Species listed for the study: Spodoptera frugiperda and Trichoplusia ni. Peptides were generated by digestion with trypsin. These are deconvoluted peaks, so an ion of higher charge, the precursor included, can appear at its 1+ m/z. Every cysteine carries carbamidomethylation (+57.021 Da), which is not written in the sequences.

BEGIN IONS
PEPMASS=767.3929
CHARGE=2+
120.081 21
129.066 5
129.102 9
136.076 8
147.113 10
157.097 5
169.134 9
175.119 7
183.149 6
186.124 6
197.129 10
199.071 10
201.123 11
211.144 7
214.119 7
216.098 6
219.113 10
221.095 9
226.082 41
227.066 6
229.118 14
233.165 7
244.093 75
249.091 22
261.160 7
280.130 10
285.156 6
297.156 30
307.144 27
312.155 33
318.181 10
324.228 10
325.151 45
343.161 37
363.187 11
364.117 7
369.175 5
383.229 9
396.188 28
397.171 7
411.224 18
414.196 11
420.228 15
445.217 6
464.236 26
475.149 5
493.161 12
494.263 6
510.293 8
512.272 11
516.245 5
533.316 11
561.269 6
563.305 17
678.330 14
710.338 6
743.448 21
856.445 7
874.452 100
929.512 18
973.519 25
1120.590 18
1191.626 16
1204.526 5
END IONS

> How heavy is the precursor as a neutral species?
1532.771 Da, which is the difference m/z − 1.00728 multiplied by 2.

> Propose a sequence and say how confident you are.
ENVAFVPVDVTSEK
Est. probability: 99%
Runners-up: nothing close

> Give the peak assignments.
Imm-F	120.081
y1-H2O+	129.102
y1+	147.113
internal VP-CO	169.134
internal NV-CO	186.124
internal VP	197.129
internal VT	201.123
internal NV	214.119
a2+	216.098
internal AF	219.113
b2-H2O+	226.082
b2-NH3+	227.066
b2+	244.093
internal NVA	285.156
internal PVD	312.155
internal VAF	318.181
b3-H2O+	325.151
b3+	343.161
y3+	363.187
b4-H2O+	396.188
b4-NH3+	397.171
internal VPVD	411.224
b4+	414.196
y4+	464.236
internal PVDVT	512.272
b5+	561.269
y5+	563.305
y6+	678.330
y8+	874.452
y9+	973.519
y10+	1120.590
y11+	1191.626

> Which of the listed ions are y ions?
y1, y3, y4, y5, y6, y8, y9, y10 and y11.

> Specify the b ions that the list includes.
b2, b3, b4 and b5.